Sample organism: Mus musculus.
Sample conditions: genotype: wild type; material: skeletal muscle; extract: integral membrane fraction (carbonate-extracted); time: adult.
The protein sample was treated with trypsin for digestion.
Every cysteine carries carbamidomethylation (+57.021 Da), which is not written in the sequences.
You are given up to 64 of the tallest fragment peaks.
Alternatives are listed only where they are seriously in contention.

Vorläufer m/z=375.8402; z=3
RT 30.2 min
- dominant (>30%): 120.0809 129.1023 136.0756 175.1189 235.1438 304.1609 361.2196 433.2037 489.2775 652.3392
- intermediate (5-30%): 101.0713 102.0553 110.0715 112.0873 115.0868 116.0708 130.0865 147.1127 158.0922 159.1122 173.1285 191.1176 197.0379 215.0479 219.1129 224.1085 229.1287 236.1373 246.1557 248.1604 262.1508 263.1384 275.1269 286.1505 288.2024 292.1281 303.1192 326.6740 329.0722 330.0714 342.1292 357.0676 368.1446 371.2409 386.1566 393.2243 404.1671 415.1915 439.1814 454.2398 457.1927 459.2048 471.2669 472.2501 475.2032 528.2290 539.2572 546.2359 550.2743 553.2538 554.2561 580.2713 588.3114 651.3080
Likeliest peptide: [+27.9949]-HHTAAFEER
Match confidence: 90%
Formula: C48H68N16O16
Precursor error: -1.0 ppm
Bonds covered: 7 of 8
Protein: Plectin (Plec, Q9QXS1)
Organism: Mus musculus
Precursor neutral mass: 1124.499 Da
Order not fixed by the main ion series: H1-H2
Fragment assignments: 175.1189 [y1]; 304.1609 [y2]; 433.2037 [y3]; 580.2713 [y4]; 651.3080 [y5]; 303.1192 [b2]; 404.1671 [b3]; 475.2032 [b4]; 546.2359 [b5]; 158.0922 [y1-NH3]; 286.1505 [y2-H2O]; 415.1915 [y3-H2O]; 386.1566 [b3-H2O]; 457.1927 [b4-H2O]; 528.2290 [b5-H2O]; 275.1269 [a2]; 102.0553 [E immonium]; 110.0715 [H immonium]; 112.0873 [R-NH3 immonium]; 120.0809 [F immonium]